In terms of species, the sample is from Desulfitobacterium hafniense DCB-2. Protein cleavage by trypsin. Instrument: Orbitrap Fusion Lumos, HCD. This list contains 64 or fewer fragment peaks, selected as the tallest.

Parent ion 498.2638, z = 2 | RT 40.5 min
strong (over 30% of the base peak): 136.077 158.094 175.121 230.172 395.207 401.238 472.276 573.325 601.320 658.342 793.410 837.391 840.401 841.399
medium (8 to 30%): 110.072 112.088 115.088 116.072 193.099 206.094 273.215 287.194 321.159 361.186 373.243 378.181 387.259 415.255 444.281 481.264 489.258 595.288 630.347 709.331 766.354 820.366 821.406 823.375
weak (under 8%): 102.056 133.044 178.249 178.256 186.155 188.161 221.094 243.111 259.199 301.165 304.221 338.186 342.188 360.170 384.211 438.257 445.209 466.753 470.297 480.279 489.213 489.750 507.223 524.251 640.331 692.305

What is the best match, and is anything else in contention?
1) (+229.16)-GNAEGYR (99%)

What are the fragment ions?
E immonium = 102.06 | R-NH3 immonium = 112.09 | Y immonium = 136.08 | y1-NH3 = 158.09 | y1 = 175.12 | internal GY-CO = 193.10 | internal GY = 221.09 | intact tag = 230.17 | a1 = 259.20 | b1 = 287.19 | y2-NH3 = 321.16 | y2 = 338.19 | a2 = 373.24 | y3-NH3 = 378.18 | b2-NH3 = 384.21 | y3 = 395.21 | b2 = 401.24 | a3 = 444.28 | b3 = 472.28 | prec-H2O(2+) = 489.26 | prec-NH3(2+) = 489.75 | y4-NH3 = 507.22 | y4 = 524.25 | a4 = 573.33 | y5 = 595.29 | b4 = 601.32 | a5 = 630.35 | b5-H2O = 640.33 | b5 = 658.34 | y6-NH3 = 692.31 | y6 = 709.33 | a6 = 793.41 | b6 = 821.41

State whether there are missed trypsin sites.
No.